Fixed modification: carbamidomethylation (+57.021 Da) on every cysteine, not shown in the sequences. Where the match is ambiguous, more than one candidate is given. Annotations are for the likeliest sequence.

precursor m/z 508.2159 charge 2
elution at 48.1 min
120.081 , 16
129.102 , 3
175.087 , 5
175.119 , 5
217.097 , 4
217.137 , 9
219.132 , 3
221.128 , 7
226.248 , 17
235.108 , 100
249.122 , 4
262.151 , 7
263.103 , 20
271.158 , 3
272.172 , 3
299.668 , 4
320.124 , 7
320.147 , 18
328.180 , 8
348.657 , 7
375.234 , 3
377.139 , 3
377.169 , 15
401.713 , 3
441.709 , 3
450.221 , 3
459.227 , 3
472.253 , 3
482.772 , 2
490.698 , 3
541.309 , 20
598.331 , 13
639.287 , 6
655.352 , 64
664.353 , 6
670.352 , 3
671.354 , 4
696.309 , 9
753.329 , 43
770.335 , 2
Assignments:
- y1, 175.119
- y2, 262.151
- y3, 375.234
- y5, 639.287
- y5^2, 320.147
- y6, 696.309
- y6^2, 348.657
- y7, 753.329
- y7^2, 377.169
- b2, 263.103
- b3, 320.124
- y5-H3PO4, 541.309
- y5-H3PO4^2, 271.158
- y6-H3PO4, 598.331
- y6-H3PO4^2, 299.668
- y7-H3PO4, 655.352
- y7-H3PO4^2, 328.180
- y8-H3PO4^2, 401.713
- a2, 235.108
- precursor-H3PO4^2, 459.227
- immonium F, 120.081
Assignment: DFGGPS[Phospho]LSR
Confidence: secure, 99%
Modified residues: phosphorylation on S6
Molecular formula: C40H63N12O17P
Monoisotopic mass: 1014.4172 Da
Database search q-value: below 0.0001

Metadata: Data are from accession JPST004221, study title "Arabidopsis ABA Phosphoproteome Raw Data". This one is from Arabidopsis thaliana. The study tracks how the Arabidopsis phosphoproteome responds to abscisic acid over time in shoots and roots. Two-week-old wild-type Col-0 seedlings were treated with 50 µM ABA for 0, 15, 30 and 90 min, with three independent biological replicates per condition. Experimental condition: strain: Col-0; genotype: wild type; material: root; treatment: abscisic acid (ABA); dose: 50 µM; time: 0 min; extract: phosphopeptide enrichment (HAMMOC). Peptides were produced with trypsin as the protease. Instrument used: Q Exactive. Fragmentation used: HCD.